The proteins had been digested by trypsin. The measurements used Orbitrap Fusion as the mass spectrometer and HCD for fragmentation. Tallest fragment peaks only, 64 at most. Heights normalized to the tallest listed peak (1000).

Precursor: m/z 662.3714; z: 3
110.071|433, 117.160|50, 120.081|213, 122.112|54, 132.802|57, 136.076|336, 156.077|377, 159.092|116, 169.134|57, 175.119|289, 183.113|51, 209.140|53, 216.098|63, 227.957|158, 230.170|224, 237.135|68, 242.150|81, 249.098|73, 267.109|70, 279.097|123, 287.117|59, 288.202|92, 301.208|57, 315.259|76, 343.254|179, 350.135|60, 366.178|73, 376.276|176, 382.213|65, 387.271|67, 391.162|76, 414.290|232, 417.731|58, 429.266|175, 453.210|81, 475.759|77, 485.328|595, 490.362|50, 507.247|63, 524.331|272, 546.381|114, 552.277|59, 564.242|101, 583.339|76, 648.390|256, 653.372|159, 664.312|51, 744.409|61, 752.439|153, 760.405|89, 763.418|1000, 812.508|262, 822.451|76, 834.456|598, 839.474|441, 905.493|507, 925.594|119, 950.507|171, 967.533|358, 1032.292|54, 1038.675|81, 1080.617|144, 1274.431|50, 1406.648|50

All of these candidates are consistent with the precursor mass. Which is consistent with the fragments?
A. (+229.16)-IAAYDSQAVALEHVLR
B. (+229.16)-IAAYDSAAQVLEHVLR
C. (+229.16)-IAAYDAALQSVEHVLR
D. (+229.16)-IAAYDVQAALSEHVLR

C

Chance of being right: 99%
Fragment assignments: 110.07 -> immonium H | 136.08 -> immonium Y | 175.12 -> y(1) | 209.14 -> HV-CO internal | 216.10 -> QS internal | 230.17 -> whole tag | 237.14 -> HV internal | 242.15 -> LQ internal | 249.10 -> EH-H2O internal | 267.11 -> EH internal | 279.10 -> YD internal | 288.20 -> y(2) | 315.26 -> a(1) | 343.25 -> b(1) | 350.14 -> AYD internal | 366.18 -> VEH internal | 387.27 -> y(3) | 414.29 -> b(2) | 453.21 -> SVEH internal | 475.76 -> y(8)-NH3++ | 485.33 -> b(3) | 524.33 -> y(4) | 648.39 -> b(4) | 653.37 -> y(5) | 752.44 -> y(6) | 763.42 -> b(5) | 822.45 -> y(7)-NH3 | 834.46 -> b(6) | 839.47 -> y(7) | 905.49 -> b(7) | 950.51 -> y(8)-NH3 | 967.53 -> y(8) | 1080.62 -> y(9)